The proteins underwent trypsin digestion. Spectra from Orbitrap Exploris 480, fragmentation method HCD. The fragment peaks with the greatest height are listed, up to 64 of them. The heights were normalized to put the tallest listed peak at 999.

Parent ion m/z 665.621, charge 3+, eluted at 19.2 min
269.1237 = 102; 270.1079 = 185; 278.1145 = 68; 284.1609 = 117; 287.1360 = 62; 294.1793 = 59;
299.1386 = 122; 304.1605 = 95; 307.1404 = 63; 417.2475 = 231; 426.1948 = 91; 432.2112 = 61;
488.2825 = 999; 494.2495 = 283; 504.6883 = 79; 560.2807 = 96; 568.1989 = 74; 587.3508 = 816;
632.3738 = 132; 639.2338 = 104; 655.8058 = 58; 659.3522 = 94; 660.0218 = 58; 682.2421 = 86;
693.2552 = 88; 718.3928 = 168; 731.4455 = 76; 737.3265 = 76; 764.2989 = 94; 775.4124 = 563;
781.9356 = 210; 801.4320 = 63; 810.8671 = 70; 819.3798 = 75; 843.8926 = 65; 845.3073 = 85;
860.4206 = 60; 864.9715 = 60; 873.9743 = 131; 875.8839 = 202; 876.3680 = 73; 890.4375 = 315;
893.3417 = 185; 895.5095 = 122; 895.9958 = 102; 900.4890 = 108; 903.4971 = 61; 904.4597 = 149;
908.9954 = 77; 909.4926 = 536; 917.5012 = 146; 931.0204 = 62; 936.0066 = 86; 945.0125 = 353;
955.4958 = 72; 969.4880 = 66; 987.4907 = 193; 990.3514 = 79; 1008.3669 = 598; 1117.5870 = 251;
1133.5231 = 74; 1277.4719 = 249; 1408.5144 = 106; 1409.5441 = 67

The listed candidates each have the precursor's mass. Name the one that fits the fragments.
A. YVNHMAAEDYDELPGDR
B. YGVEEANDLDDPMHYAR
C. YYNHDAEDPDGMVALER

YYNHDAEDPDGMVALER, listed as C. Matched b and y ions: 0 for A, 0 for B and 18 for C.

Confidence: firm, 99%
Marked peaks:
- 304.1605: y2
- 417.2475: y3
- 488.2825: y4
- 587.3508: y5
- 294.1793: y5 2+
- 718.3928: y6
- 775.4124: y7
- 890.4375: y8
- 987.4907: y9
- 494.2495: y9 2+
- 693.2552: b5
- 764.2989: b6
- 893.3417: b7
- 1008.3669: b8
- 504.6883: b8 2+
- 1277.4719: b11
- 639.2338: b11 2+
- 1408.5144: b12
- 287.1360: y2-NH3
- 969.4880: y9-H2O
- 990.3514: b8-H2O
- 299.1386: a2
- 270.1079: internal-PDG
- 278.1145: internal-YN